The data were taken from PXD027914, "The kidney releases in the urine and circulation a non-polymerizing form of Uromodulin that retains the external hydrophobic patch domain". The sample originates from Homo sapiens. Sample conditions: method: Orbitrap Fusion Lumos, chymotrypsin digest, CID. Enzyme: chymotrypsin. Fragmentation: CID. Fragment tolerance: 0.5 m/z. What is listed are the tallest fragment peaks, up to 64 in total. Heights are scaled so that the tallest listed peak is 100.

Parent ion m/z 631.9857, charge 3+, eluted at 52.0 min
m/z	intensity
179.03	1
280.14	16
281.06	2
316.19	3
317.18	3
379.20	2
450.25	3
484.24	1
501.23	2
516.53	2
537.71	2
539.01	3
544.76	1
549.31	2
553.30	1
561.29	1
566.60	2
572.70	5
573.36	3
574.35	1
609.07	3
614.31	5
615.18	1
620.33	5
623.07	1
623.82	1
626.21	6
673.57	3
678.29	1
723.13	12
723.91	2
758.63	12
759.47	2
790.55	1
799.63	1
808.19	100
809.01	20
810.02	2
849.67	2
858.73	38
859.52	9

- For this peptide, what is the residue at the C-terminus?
  That is cysteine (C).

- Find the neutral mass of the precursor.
  1892.935 Da, obtained as 3 × (m/z − 1.00728).

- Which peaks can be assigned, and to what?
  - y2, 280.14
- y4, 450.25
- b11 2+, 573.36
- prec-H2O 3+, 626.21
- b13 2+, 673.57
- b14 2+, 723.13
- b15 2+, 758.63
- b16 2+, 808.19
- b17-H2O 2+, 849.67
- b17 2+, 858.73

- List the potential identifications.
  {"C(+57.02)KATLSEKLGGAEVAVTC(+57.02)": "99%"}

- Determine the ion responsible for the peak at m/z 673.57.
  The ion b13 2+ gives the peak at m/z 673.57; it corresponds to the first 13 residues (CKATLSEKLGGAE), charge 2+.

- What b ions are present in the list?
  b11, b13, b14, b15, b16 and b17.

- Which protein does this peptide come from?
  Alpha-2-HS-glycoprotein (AHSG, P02765), residues 230 to 247.

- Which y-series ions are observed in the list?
  y2 and y4.